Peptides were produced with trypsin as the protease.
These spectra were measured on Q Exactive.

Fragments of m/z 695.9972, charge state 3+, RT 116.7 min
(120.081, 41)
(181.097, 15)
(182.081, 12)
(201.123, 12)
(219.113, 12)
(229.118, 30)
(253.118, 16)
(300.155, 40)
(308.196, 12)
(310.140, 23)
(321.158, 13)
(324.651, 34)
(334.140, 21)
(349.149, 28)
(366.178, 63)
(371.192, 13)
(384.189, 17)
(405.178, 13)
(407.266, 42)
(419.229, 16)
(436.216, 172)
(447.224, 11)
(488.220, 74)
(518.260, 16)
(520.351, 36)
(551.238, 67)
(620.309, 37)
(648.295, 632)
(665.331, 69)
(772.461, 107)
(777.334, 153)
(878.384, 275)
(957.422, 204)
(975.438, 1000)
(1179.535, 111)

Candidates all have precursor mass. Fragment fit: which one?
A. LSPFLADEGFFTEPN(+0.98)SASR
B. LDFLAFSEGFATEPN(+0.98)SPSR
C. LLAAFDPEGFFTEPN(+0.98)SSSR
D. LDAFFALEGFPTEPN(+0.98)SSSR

Option: D; peptide: LDAFFALEGFPTEPN(+0.98)SSSR. The number of matched b and y ions is 1 for A, 1 for B, 6 for C and 13 for D.

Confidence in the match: 98%
Fragment matches:
- imm. F, 120.081
- a2, 201.123
- int(AF), 219.113
- b2, 229.118
- b3, 300.155
- y6²⁺, 324.651
- int(DAF), 334.140
- int(AFF), 366.178
- int(ALEG), 371.192
- a4, 419.229
- y4, 436.216
- b4, 447.224
- y9²⁺, 488.220
- y5, 551.238
- y6, 648.295
- b6, 665.331
- y7, 777.334
- y8, 878.384
- y9-H2O, 957.422
- y9, 975.438
- y11, 1179.535